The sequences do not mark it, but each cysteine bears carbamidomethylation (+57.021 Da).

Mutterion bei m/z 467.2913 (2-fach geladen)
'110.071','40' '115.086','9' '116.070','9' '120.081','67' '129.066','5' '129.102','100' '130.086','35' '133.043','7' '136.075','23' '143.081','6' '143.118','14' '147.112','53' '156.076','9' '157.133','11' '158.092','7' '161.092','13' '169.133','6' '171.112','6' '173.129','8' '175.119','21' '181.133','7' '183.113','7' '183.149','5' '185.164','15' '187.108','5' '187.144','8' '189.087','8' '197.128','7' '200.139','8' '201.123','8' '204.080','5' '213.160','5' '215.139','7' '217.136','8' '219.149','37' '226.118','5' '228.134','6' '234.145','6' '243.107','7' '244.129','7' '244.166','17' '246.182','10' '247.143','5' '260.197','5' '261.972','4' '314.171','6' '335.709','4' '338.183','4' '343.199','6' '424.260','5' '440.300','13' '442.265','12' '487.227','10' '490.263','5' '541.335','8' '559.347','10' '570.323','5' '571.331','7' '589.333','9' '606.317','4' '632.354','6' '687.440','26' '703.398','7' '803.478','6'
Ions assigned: 120.081 -> imm. F; 129.102 -> y1-H2O+; 130.086 -> y1-NH3+; 147.112 -> y1+; 219.149 -> a2+; 246.182 -> y2+; 247.143 -> b2+; 314.171 -> int(DVV); 335.709 -> y6-NH3++; 343.199 -> int(VKD); 442.265 -> int(VKDV); 490.263 -> b4+; 541.335 -> y5-H2O+; 559.347 -> y5+; 589.333 -> b5+; 687.440 -> y6+
Possible identities:
  FVKDVVVK 99%
Modified residues: none
Calculated monoisotopic mass: 932.5695 Da
Precursor mass error: -1.6 ppm
Share of listed intensity explained: 48%
Bond coverage: 6 of 7
Precursor neutral mass: 932.568 Da
Order not shown by the fragments: F1-V2

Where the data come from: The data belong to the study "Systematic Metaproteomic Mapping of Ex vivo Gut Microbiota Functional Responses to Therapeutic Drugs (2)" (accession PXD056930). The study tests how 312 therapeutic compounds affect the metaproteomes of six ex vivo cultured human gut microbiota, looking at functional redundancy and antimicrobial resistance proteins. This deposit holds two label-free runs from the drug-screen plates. Experimental condition: organism: human gut metagenome; material: feces (ex vivo cultured gut microbiota). The enzyme used for digestion was trypsin. MS instrument: Orbitrap Exploris 480 | fragmentation: HCD.